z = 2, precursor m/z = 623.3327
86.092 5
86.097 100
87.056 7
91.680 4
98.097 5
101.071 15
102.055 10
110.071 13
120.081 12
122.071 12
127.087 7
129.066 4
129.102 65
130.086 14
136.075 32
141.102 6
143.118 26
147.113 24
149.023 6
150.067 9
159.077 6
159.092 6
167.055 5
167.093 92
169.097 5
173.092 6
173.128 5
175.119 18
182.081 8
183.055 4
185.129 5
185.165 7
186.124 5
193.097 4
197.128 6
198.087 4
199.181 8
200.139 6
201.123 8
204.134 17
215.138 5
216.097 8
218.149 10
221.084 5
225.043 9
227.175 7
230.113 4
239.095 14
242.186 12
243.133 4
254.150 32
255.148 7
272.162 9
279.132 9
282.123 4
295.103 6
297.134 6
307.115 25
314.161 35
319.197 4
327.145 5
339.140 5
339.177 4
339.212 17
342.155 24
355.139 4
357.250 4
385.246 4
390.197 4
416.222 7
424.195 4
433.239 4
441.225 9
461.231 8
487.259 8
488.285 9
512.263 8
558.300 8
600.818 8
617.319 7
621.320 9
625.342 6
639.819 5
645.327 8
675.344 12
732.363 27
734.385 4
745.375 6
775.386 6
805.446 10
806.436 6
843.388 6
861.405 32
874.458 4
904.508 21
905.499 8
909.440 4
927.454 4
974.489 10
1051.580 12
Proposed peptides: {"[Carbamidomethyl]-HFVALSTNTAK": "75%", "H[Carbamidomethyl]FVALSTNTAK": "15%"}
Positional isomers that this scan does not fully resolve.
Ions assigned, taking the likeliest candidate:
  147.113 y1+ +K
  218.149 y2+ +A
  319.197 y3+ +T
  433.239 y4+ +N
  621.320 y6+ +ST
  805.446 y8+ +AL
  904.508 y9+ +V
  1051.580 y10+ +F
  342.155 b2+ +[Carbamidomethyl]-HF
  441.225 b3+ +V
  512.263 b4+ +A
  625.342 b5+ +L
  927.454 b8+ +STN
  129.102 y1-H2O+
  130.086 y1-NH3+
  200.139 y2-H2O+
  201.123 y2-NH3+
  167.093 a1+
  314.161 a2+
  254.150 int(ALS-H2O)
  272.162 int(ALS)
  86.097 Imm-L/I
  87.056 Imm-N
  110.071 Imm-H
  120.081 Imm-F

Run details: Sample details: material: lung. Digest: trypsin. The fragmentation method was HCD.